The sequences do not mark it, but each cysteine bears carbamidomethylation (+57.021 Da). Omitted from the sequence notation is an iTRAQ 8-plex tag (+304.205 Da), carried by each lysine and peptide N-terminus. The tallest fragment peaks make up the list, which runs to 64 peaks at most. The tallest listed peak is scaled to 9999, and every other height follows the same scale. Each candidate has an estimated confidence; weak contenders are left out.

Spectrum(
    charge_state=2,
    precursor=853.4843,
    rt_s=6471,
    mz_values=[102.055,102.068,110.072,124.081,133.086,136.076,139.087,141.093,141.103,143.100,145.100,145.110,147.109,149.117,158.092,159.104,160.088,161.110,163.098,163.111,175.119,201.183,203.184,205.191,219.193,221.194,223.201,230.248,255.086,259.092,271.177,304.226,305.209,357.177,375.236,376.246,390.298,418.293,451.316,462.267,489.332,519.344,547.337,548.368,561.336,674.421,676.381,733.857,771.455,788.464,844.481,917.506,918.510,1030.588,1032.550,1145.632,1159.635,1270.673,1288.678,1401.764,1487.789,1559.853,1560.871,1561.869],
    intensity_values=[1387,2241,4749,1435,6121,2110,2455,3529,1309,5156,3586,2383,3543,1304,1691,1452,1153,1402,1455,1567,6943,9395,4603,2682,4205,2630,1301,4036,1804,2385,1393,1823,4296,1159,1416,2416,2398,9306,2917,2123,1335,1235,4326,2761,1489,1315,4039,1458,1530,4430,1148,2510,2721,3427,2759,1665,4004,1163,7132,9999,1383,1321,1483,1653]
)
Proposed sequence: LEELENLVSSLR
Est. probability: 0.99
Mods: only the fixed ones
Molecular formula: C67[13C]7H128N19[15N]O25
Calculated mass: 1704.9565 Da
Matched intensity: 40%
Protein's organism: Homo sapiens
Peaks accounted for:
102.055	imm E
158.092	y1-NH3
175.119	y1
259.092	internal EE
271.177	y2-NH3
357.177	internal LEN
375.236	y3
390.298	a1
418.293	b1
462.267	y4
519.344	a2
547.337	b2
561.336	y5
674.421	y6
676.381	b3
771.455	b4-H2O
788.464	y7
844.481	precursor-H2O^2
917.506	y8
918.510	b5
1030.588	y9
1032.550	b6
1145.632	b7
1159.635	y10
1270.673	y11-H2O
1288.678	y11

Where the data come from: organism=Homo sapiens. Conditions of this sample: material: uterosacral ligament connective tissue. The digestion used trypsin. The data come from Q Exactive.